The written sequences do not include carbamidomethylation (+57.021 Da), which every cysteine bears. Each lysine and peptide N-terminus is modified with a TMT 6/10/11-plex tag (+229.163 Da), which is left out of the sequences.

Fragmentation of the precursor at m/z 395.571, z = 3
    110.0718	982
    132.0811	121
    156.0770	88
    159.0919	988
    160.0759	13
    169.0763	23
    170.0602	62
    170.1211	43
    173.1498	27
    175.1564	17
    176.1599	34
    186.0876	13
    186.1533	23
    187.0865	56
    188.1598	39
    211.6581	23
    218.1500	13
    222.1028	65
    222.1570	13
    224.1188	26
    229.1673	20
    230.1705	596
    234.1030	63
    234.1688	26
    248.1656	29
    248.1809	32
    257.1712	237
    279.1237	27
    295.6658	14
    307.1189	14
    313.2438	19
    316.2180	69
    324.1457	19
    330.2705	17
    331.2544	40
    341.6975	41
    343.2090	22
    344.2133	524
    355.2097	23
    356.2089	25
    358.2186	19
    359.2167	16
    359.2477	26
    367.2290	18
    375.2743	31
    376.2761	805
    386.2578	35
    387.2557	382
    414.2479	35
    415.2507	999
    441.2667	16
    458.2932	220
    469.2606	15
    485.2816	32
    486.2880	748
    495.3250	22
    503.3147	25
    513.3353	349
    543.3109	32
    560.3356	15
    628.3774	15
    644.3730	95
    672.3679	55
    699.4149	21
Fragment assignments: 415.25: b2 | 376.28: y1 | 486.29: b3 | 230.17: cleaved tag | 344.21: b1 | 387.26: a2 | 458.29: a3 | 316.22: a1 | 359.25: y1-NH3 | 469.26: b3-NH3
Assignment: NAAPPEK
Conf.: toss-up, 60%
Observed mass: 1183.691 Da

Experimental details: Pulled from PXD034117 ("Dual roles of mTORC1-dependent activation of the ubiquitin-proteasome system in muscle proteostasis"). Species of origin: Mus musculus. Conditions of this sample: material: skeletal muscle. The protease used was trypsin. Mass spectrometer: Q Exactive HF.